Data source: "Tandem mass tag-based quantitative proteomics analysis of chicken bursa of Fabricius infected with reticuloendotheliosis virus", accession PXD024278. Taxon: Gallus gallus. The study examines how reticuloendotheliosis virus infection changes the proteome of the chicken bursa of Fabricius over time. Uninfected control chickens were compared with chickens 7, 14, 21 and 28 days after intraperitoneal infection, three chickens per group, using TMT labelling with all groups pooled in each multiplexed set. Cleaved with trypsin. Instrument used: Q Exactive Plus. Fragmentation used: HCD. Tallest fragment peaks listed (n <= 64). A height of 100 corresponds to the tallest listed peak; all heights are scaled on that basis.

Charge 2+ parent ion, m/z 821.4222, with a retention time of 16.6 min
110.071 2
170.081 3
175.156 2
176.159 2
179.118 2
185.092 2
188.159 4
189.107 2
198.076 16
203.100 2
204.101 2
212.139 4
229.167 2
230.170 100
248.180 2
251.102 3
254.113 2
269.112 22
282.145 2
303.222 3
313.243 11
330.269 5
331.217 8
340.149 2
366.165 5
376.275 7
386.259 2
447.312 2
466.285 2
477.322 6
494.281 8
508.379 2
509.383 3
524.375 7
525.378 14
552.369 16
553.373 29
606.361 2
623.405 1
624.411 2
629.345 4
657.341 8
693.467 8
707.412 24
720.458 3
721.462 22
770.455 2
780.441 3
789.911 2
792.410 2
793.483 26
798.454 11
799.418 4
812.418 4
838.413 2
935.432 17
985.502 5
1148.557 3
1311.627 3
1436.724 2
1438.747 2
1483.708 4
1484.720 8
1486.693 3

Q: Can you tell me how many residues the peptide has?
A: Its length is 9 residues.

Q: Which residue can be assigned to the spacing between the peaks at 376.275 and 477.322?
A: A difference of 101.047 is observed; it matches threonine (T), residue mass 101.048.

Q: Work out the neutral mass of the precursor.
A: M = (m/z − 1.00728) × 2 = 1640.830 Da.

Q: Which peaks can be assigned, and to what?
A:
230.170 whole tag
707.412 y4
935.432 b5
657.341 b3
494.281 b2
331.217 b1
376.275 y1
477.322 y2
985.502 y6
812.418 precursor-18^2
629.345 a3
303.222 a1
1311.627 y8
1148.557 y7
466.285 a2
606.361 y3

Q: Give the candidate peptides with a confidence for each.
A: {"(tmt)-TYYYN(deam)TETK(tmt)": 0.99}

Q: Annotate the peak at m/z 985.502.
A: For m/z 985.502, the assignment is y6: the last 6 residues (YNTETK), charge 1+.

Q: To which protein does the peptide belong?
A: Pre-mRNA-processing factor 40 homolog A (Q90YB6), residues 315 to 323 (shared; other genes: 2).

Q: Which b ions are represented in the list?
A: b1, b2, b3 and b5.

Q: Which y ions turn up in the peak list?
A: y1, y2, y3, y4, y6, y7 and y8.